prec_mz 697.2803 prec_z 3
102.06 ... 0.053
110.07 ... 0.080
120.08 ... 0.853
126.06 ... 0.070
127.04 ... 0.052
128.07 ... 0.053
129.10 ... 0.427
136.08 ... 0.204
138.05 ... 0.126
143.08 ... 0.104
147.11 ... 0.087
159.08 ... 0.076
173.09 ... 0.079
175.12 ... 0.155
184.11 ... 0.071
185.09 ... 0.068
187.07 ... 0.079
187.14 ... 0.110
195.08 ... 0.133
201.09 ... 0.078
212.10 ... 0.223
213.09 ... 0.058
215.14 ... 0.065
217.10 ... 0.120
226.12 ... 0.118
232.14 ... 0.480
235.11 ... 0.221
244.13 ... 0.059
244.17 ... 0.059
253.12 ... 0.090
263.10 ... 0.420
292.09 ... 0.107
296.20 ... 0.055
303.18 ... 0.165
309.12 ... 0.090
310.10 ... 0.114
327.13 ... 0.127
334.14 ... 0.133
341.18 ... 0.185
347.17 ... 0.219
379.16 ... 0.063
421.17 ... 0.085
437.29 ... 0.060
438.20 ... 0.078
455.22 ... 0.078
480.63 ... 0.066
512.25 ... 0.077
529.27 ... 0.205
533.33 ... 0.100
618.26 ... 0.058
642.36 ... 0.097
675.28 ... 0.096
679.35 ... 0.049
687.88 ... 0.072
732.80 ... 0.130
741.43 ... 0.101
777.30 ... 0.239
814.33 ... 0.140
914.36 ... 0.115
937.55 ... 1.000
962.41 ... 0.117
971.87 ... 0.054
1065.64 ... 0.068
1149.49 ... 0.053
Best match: FDAEYDNSGEGKGEEDN(deam)GR (99%)
Modifications: deamidation on N17; Chemical formula: C84H120N24O39; Calculated mass: 2088.8145 Da; Explained intensity: 40%; Bond coverage: 12 of 18; Precursor neutral mass: 2088.819 Da; Order not shown by the fragments: S8-E10, G11-K12, G13-D16
Assigned peaks:
120.08,F immonium
232.14,y2
263.10,b2
777.30,y7
235.11,a2
347.17,y3
136.08,Y immonium
175.12,y1
814.33,y15++
334.14,b3
732.80,y14++
962.41,y9
914.36,y17++
675.28,y13++
618.26,y12++
971.87,y18++
102.06,E immonium

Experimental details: Taxon: Drosophila melanogaster. Enzymatic digestion was performed using trypsin. Which instrument and fragmentation? Q Exactive and HCD.